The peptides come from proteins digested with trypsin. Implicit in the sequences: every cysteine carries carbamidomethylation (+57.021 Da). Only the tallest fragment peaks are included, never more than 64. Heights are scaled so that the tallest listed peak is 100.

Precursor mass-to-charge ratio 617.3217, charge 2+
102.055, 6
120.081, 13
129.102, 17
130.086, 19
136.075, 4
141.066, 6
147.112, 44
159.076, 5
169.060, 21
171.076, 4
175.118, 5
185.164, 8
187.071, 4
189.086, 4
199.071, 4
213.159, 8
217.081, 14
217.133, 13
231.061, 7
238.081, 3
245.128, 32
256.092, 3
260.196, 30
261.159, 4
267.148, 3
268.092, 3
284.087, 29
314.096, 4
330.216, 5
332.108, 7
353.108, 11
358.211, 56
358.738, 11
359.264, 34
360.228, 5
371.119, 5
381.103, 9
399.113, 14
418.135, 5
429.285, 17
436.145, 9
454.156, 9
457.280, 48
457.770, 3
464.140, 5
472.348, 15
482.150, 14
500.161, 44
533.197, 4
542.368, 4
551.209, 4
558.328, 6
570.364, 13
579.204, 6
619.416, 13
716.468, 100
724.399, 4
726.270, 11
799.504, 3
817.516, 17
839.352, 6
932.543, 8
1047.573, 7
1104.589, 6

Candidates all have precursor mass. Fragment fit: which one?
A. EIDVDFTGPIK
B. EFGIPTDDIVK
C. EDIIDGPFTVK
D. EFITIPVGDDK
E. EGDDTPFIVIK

Best fit: E
Matches (b and y ions) = 3 for A, 3 for B, 2 for C, 2 for D and 12 for E.

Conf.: 99%
Interpreted peaks:
| m/z | ion |
|---|---|
| 102.06 | a1 |
| 120.08 | imm(F) |
| 129.10 | y1-H2O |
| 130.09 | y1-NH3 |
| 147.11 | y1 |
| 159.08 | a2 |
| 169.06 | b2-H2O |
| 185.16 | internal IV-CO |
| 187.07 | b2 |
| 189.09 | internal DT-CO |
| 199.07 | internal DT-H2O |
| 213.16 | internal IV |
| 217.08 | internal DT |
| 217.13 | internal PF-CO |
| 231.06 | internal DD |
| 245.13 | internal PF |
| 260.20 | y2 |
| 261.16 | internal FI |
| 284.09 | b3-H2O |
| 314.10 | internal DDT-H2O |
| 332.11 | internal DDT |
| 358.21 | internal PFI |
| 358.74 | y6^2+ |
| 359.26 | y3 |
| 360.23 | internal FIV |
| 399.11 | b4-H2O |
| 457.28 | internal PFIV |
| 457.77 | y8-H2O^2+ |
| 472.35 | y4 |
| 500.16 | b5-H2O |
| 570.36 | internal PFIVI |
| 619.42 | y5 |
| 716.47 | y6 |
| 799.50 | y7-H2O |
| 817.52 | y7 |
| 932.54 | y8 |
| 1047.57 | y9 |
| 1104.59 | y10 |